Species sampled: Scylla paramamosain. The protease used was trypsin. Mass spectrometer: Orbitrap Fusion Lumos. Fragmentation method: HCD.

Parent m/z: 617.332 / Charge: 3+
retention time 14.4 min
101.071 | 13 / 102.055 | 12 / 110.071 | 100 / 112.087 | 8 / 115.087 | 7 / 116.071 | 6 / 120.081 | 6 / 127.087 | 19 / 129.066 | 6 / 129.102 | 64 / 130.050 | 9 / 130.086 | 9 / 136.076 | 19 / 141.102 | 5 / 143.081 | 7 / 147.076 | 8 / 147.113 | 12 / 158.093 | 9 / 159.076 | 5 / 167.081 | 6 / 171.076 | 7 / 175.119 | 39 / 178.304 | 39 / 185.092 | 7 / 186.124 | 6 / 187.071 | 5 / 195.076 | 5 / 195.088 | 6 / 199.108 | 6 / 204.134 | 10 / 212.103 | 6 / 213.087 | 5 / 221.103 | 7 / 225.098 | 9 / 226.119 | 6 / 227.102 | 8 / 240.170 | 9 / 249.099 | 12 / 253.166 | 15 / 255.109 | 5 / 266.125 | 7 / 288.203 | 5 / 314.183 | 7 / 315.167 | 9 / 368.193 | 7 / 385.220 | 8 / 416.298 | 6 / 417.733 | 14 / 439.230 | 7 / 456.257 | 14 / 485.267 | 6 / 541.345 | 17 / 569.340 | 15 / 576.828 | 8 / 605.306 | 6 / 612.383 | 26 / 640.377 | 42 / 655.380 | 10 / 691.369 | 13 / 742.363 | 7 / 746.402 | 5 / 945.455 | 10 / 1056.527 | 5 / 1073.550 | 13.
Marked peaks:
147.113 y1 +K
204.134 y2 +G
1073.550 y9
385.220 b3 +IRD
456.257 b4 +A
569.340 b5 +I
640.377 b6 +A
417.733 b8 2+ +HG
691.369 b12 2+
129.102 y1-H2O
130.086 y1-NH3
186.124 y2-H2O
314.183 y3-H2O
315.167 y3-NH3
1056.527 y9-NH3
253.166 b2-NH3
127.087 b2-NH3 2+
368.193 b3-NH3
439.230 b4-NH3
541.345 a5
612.383 a6
159.076 int. DA-CO
187.071 int. DA
195.088 int. HG
266.125 int. HQ
101.071 Q immonium
110.071 H immonium
112.087 R-NH3 immonium
136.076 Y immonium
Leading candidate: IRDAIAHGYIRDHQGK
ID confidence: 99%
PTMs: none
Theoretical neutral mass: 1848.9707 Da
Explained intensity: 61%
Cleavages seen: 9 of 15
From protein: Tyrosinase copper-binding domain-containing protein (O3P69_015327, A0AAW0T520)
Location: 313-328